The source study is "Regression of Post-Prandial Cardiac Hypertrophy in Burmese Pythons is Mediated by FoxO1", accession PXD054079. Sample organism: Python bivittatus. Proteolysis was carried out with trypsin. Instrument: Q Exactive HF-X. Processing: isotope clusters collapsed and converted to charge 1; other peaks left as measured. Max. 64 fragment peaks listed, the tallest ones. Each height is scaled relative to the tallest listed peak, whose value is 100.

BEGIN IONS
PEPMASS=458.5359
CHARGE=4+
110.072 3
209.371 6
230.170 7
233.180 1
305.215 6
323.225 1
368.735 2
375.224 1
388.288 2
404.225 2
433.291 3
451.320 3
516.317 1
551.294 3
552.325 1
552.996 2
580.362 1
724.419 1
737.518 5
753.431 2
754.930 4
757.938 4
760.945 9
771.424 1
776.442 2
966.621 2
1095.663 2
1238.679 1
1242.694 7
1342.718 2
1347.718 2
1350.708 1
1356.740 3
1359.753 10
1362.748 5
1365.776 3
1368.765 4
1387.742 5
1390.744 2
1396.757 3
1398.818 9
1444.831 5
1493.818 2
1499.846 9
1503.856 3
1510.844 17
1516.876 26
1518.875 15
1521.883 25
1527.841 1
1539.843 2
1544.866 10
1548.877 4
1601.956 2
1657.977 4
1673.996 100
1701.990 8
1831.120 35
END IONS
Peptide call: [+304.2071]-K[+304.2071]QTEREK[+304.2071]
Reliability: probable
Modifications: a TMTpro tag on the N-terminus, a TMTpro tag on K1 and a TMTpro tag on K7
Mass error: +0.0 ppm
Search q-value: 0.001
Source protein: Troponin T, cardiac muscle isoform X1 (TNNT2, A0A9F2N9I6)
Protein positions: 184-190
Protein's organism: Python bivittatus
Neutral mass: 1830.114 Da
Peaks accounted for:
305.215: intact tag
368.735: y3^2
433.291: b2^2
451.320: y1
580.362: y2
737.518: b1
966.621: b3
1095.663: b4
1831.120: precursor